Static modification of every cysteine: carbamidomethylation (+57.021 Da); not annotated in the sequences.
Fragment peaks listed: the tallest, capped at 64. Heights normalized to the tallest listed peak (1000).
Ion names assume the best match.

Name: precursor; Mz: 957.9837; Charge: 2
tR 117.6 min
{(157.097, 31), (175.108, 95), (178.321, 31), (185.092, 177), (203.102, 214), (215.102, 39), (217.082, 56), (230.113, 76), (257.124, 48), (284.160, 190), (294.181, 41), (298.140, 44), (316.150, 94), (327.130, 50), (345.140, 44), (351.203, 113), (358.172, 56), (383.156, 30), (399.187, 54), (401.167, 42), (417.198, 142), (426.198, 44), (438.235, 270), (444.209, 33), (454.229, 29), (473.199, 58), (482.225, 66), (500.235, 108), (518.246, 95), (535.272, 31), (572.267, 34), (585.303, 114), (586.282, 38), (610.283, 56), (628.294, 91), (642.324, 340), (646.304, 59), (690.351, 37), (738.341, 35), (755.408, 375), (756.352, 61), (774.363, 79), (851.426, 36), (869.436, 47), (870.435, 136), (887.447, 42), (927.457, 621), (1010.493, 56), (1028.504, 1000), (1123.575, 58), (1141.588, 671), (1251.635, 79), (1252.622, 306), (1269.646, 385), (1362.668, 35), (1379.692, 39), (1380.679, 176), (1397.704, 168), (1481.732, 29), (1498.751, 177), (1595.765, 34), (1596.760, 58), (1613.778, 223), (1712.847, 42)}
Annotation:
294.181 → y2 +FK
351.203 → y3 +G
438.235 → y4 +S
585.303 → y5 +F
642.324 → y6 +G
755.408 → y7 +L
870.435 → y8 +D
927.457 → y9 +G
1028.504 → y10 +T
1141.588 → y11 +L
1269.646 → y12 +Q
1397.704 → y13 +Q
1498.751 → y14 +T
1613.778 → y15 +D
1712.847 → y16 +V
203.102 → b2 +TT
417.198 → b4 +VD
518.246 → b5 +T
646.304 → b6 +Q
774.363 → b7 +Q
887.447 → b8 +L
1010.493 → y10-H2O
1123.575 → y11-H2O
1251.635 → y12-H2O
1252.622 → y12-NH3
1379.692 → y13-H2O
1380.679 → y13-NH3
690.351 → y13-H2O++
1481.732 → y14-NH3
1595.765 → y15-H2O
1596.760 → y15-NH3
185.092 → b2-H2O
284.160 → b3-H2O
399.187 → b4-H2O
500.235 → b5-H2O
628.294 → b6-H2O
756.352 → b7-H2O
869.436 → b8-H2O
175.108 → a2
215.102 → internal-VD
217.082 → internal-DT
230.113 → internal-TQ
257.124 → internal-QQ
298.140 → internal-TVD-H2O
316.150 → internal-TVD
327.130 → internal-DTQ-H2O
345.140 → internal-DTQ
358.172 → internal-TQQ
444.209 → internal-VDTQ
473.199 → internal-DTQQ
Shortlist: {"TTVDTQQLTGDLGFSGFK": 0.90}
Mods: none
Formula: C84H131N21O30
Calculated mass: 1913.9371 Da
Precursor error: +8.2 ppm
Explained intensity: 93%
Bonds covered: 15 of 17
Observed mass: 1913.953 Da

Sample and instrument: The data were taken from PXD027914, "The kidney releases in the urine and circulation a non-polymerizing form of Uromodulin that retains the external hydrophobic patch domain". Conditions of this sample: organism: Homo sapiens; method: Orbitrap Fusion Lumos, trypsin digest, EThcD. Digestion protease: trypsin. The peptide ions were fragmented by HCD.